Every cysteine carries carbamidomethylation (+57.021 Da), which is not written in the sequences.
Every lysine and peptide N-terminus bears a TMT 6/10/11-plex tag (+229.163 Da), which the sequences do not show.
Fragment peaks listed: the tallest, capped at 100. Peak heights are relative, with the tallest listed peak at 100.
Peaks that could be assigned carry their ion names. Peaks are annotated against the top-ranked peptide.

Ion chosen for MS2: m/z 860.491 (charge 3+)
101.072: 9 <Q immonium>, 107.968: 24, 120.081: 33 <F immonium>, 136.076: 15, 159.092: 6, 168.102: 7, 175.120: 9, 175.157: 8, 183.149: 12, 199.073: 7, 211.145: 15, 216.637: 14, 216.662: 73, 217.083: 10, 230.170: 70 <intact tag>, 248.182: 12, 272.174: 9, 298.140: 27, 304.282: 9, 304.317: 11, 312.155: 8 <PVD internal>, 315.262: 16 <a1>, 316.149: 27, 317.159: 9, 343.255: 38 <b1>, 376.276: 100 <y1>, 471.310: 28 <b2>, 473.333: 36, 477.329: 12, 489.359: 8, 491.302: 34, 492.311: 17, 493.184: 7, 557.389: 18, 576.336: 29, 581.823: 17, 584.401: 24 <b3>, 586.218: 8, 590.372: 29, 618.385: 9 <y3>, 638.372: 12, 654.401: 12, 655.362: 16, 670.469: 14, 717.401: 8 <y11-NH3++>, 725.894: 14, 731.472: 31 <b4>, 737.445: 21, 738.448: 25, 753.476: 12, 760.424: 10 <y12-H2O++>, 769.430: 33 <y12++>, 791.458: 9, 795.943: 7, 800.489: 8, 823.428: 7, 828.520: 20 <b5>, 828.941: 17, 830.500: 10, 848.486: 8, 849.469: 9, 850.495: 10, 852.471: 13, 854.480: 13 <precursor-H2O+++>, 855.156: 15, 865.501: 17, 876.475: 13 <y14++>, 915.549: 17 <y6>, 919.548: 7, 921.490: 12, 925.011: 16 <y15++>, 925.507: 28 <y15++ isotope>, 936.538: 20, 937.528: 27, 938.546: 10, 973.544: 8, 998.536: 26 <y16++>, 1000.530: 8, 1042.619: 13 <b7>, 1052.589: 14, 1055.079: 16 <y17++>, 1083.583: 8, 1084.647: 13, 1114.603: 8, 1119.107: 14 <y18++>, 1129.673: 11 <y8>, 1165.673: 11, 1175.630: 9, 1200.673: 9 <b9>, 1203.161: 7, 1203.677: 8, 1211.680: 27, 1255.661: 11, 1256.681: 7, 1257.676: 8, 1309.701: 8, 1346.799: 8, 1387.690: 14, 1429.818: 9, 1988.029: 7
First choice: IQIFPVDSAIDTISPLNQK and a sodium ion in place of a proton (+21.982 Da), position not fixed by the fragments
Confidence: 0.90
Protein's organism: Rattus norvegicus
Neutral mass: 2578.451 Da

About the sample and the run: Sample: Rattus norvegicus. Sample details: material: adenohypophysis; multiplexed conditions: negative control and GnRH (gonadorelin) treated. The digesting enzyme was trypsin. Instrument = Q Exactive HF; fragmentation = HCD.